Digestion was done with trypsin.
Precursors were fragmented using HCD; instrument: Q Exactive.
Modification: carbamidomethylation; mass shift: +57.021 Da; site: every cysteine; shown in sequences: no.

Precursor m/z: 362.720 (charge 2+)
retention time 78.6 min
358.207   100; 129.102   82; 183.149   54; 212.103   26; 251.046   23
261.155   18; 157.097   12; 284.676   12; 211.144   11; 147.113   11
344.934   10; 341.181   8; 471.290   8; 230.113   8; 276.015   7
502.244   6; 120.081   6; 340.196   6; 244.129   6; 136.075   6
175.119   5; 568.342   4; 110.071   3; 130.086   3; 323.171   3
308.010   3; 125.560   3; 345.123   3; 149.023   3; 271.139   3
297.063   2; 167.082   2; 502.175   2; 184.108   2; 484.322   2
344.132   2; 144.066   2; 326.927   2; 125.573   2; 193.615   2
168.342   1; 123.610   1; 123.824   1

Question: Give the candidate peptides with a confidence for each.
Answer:
  GVPIPNK, 99%

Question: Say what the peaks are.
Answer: 129.102 is a(2)+; 130.086 is y(1)-NH3+; 147.113 is y(1)+; 157.097 is b(2)+; 183.149 is internal PI-CO; 184.108 is internal PN-CO; 211.144 is internal PI; 212.103 is internal PN; 244.129 is y(2)-NH3+; 261.155 is y(2)+; 284.676 is y(5)++; 340.196 is y(3)-H2O+; 341.181 is y(3)-NH3+; 358.207 is y(3)+; 471.290 is y(4)+; 568.342 is y(5)+

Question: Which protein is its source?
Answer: Pregnancy zone protein (PZP, P20742, Homo sapiens), residues 372 to 378 (other genes whose proteins hold it: 1).

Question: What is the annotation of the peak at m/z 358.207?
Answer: That's y(3)+ at m/z 358.207, in other words the last 3 residues (PNK), charge 1+.